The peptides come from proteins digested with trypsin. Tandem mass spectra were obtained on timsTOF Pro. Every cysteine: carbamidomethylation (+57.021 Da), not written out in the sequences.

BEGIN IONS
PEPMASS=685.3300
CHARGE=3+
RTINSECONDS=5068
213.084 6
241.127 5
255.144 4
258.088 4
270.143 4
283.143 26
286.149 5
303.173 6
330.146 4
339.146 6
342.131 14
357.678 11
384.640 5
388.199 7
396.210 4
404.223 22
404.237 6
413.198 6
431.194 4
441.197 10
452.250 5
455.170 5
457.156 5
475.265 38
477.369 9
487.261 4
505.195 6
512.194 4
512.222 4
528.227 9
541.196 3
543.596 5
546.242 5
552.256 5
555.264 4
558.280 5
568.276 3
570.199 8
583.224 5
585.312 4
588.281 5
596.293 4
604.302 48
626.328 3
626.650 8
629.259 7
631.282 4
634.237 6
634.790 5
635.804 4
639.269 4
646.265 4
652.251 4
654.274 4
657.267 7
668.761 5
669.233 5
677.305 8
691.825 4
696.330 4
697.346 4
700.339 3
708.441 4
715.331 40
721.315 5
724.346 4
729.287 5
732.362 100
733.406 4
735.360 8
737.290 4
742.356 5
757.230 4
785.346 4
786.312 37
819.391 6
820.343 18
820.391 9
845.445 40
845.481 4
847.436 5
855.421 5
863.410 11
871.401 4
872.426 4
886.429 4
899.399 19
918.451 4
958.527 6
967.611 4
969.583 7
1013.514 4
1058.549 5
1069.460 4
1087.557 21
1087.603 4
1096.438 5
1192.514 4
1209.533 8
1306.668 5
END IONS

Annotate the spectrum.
{"y2 +QR": 303.173, "y3 +T": 404.223, "y4 +A": 475.265, "y5 +E": 604.302, "y6 +Q": 732.362, "y7 +I": 845.445, "y8 +L": 958.527, "y9 +E": 1087.557, "y15^2": 872.426, "b5": 652.251, "b9": 1096.438, "b10 +L": 1209.533, "y2-NH3": 286.149, "y6-NH3": 715.331, "y6-H2O^2": 357.678, "y15-H2O^2": 863.410, "b5-H2O": 634.237, "b7-H2O": 820.343, "a2": 283.143, "int. PEDV": 441.197, "int. PEDVS": 528.227, "int. PEDVSE": 657.267}

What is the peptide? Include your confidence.
FYPEDVSEELIQEATQR
Confidence: 0.99